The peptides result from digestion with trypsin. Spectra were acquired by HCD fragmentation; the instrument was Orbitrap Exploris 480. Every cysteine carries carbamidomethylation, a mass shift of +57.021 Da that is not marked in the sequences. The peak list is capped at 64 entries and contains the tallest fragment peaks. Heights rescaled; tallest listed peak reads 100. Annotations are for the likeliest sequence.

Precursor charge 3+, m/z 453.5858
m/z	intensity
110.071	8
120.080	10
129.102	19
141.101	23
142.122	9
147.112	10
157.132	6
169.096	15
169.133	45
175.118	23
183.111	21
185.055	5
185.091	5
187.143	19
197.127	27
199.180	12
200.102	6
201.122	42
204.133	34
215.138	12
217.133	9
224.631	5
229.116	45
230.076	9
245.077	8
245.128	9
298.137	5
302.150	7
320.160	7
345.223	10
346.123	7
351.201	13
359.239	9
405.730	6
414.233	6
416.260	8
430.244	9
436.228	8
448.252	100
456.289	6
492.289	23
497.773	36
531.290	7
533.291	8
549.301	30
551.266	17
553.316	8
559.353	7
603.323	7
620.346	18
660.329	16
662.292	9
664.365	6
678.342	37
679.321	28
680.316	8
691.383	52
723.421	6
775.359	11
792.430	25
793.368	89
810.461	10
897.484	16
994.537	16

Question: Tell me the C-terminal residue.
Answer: R, that is, arginine.

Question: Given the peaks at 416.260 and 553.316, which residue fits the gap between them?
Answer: For a gap of 137.056, the match is histidine (H), with residue mass 137.059.

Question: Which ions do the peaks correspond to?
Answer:
H immonium	110.07
a2	169.13
y1	175.12
b2	197.13
y3	345.22
y8^2	405.73
y4	416.26
y10^2	497.77
b6-H2O	531.29
y11^2	533.29
b6	549.30
y5	553.32
y7	723.42
y8	810.46
y9	897.48
y10	994.54

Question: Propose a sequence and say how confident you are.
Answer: PVPAPSSGLHAAVR - 0.99

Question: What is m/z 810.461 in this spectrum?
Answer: Peak at m/z 810.461, assigned y8: the last 8 residues (SGLHAAVR), charge 1+.

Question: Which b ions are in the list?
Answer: b2 and b6.

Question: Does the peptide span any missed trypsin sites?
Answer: No site was missed.

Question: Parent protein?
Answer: NHS-like protein 3 (NHSL3, Q9P206), residues 863 to 876.